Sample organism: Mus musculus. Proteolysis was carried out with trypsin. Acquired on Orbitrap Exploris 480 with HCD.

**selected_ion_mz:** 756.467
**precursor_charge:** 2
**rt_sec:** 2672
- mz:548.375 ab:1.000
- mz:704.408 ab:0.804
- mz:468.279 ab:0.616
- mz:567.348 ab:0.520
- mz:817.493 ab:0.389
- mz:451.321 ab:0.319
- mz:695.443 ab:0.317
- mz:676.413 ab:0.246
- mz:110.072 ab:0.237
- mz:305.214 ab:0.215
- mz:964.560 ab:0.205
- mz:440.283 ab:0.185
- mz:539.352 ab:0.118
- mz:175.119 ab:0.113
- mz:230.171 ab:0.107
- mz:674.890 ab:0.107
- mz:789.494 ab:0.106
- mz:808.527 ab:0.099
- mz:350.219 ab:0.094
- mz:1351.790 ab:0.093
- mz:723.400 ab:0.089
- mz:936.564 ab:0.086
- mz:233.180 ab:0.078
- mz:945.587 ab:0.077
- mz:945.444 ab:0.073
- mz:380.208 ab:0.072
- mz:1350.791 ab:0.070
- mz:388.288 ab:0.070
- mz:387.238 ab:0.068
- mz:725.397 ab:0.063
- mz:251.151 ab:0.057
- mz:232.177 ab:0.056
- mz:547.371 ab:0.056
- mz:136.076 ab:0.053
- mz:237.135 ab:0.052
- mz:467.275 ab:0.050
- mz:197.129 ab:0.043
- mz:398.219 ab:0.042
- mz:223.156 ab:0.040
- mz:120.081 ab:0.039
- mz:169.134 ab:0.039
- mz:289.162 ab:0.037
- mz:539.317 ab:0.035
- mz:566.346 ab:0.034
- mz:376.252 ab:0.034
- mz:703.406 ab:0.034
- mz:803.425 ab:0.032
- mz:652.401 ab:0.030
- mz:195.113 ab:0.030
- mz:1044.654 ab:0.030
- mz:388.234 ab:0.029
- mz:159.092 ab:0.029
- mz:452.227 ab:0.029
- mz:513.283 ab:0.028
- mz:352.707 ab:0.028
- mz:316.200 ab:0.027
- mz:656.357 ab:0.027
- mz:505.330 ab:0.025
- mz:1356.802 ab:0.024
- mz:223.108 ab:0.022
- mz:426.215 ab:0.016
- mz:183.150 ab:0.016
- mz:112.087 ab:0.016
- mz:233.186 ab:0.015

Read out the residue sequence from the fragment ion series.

The precursor at m/z 756.467 with charge 2+ has a neutral mass of 1510.919 Da.

Start at 19.018 (water plus a proton) and follow the y series from the C-terminus:
y1 451.321: +432.303 = K(+304.21)
y2 548.375: +97.054 = P
y3 695.443: +147.068 = F
y4 808.527: +113.084 = L/I
y5 945.587: +137.060 = H
y6 1044.654: +99.067 = V
What remains between the final y ion and the whole peptide (MH+)? 467.27 = Y with the terminal +304.21

Series: b; read from: N-terminus; start: a proton (1.007):
b1 468.279: +467.272 = Y with the terminal +304.21
b2 567.348: +99.069 = V
b3 704.408: +137.060 = H
b4 817.493: +113.085 = L/I
b5 964.560: +147.067 = F
Subtract the last b ion from the whole peptide (MH+, less water): 529.36 = possibly K(+304.21) + P (order not shown)

Record: peptide [+304.2071]-YVHLFPK[+304.2071], matched; mass 1510.916 Da, calculated. Telling L from I takes more than these masses.

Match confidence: very strong, 99%
Peak labels:
451.321  y1
548.375  y2
695.443  y3
808.527  y4
945.587  y5
1044.654  y6
468.279  b1
567.348  b2
704.408  b3
817.493  b4
964.560  b5
440.283  a1
539.352  a2
676.413  a3
789.494  a4
936.564  a5
223.156  internal HL-CO
237.135  internal VH
251.151  internal HL
350.219  internal VHL
398.219  internal HLF
110.072  Imm-H
120.081  Imm-F
136.076  Imm-Y
305.214  tag ion